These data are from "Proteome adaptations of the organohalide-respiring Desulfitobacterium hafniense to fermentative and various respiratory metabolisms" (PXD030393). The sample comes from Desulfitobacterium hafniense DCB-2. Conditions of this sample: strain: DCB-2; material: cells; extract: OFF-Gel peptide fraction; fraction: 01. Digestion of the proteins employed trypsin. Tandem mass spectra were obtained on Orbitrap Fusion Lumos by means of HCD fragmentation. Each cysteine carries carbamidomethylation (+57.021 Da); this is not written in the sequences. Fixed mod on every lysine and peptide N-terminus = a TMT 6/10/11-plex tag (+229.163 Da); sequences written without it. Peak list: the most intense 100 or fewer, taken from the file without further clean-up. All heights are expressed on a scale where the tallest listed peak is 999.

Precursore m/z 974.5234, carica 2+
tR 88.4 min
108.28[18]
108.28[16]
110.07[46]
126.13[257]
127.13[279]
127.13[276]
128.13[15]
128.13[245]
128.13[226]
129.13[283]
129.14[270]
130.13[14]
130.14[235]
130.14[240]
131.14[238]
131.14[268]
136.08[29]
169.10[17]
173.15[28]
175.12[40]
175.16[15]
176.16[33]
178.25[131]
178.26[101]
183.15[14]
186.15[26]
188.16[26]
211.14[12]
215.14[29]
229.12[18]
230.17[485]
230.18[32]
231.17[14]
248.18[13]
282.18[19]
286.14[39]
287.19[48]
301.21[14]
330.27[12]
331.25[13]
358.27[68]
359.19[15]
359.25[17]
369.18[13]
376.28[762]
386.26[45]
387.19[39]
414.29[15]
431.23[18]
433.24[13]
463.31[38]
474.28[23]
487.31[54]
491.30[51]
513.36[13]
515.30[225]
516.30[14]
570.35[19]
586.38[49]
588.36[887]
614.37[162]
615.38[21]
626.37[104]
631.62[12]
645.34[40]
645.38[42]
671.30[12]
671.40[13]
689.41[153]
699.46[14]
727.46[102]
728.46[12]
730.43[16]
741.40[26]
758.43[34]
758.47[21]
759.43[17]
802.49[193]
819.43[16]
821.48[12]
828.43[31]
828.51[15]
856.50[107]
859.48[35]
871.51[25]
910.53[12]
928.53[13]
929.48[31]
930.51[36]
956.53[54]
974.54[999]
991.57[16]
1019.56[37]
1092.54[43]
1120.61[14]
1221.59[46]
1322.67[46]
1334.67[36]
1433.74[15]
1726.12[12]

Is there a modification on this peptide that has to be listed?
None to report.

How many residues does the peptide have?
Number of residues: 13.

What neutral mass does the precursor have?
1947.032 Da = 2 × (m/z − 1.00728).

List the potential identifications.
GVEVIEYTSDYSK - 99%

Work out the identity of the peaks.
376.28 = y(1) +K; 463.31 = y(2) +S; 626.37 = y(3) +Y; 741.40 = y(4) +D; 828.43 = y(5) +S; 929.48 = y(6) +T; 1092.54 = y(7) +Y; 1221.59 = y(8) +E; 1334.67 = y(9) +I; 1433.74 = y(10) +V; 287.19 = b(1) +G; 386.26 = b(2) +V; 515.30 = b(3) +E; 614.37 = b(4) +V; 727.46 = b(5) +I; 856.50 = b(6) +E; 1019.56 = b(7) +Y; 1120.61 = b(8) +T; 1322.67 = b(10) +SD; 359.25 = y(1)-NH3; 358.27 = a(2); 487.31 = a(3); 586.38 = a(4); 699.46 = a(5); 828.51 = a(6); 991.57 = a(7); 136.08 = imm Y; 230.17 = tag ion; 126.13 = reporter ion; 127.13 = reporter ion; 127.13 = reporter ion; 128.13 = reporter ion; 128.13 = reporter ion; 128.13 = reporter ion; 129.13 = reporter ion; 129.14 = reporter ion; 130.13 = reporter ion; 130.14 = reporter ion; 130.14 = reporter ion; 131.14 = reporter ion; 131.14 = reporter ion; 231.17 = tag ion M+1; 516.30 = b(3) M+1; 615.38 = b(4) M+1; 728.46 = b(5) M+1

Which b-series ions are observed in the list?
b1, b2, b3, b4, b5, b6, b7, b8 and b10.

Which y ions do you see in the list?
y1, y2, y3, y4, y5, y6, y7, y8, y9 and y10.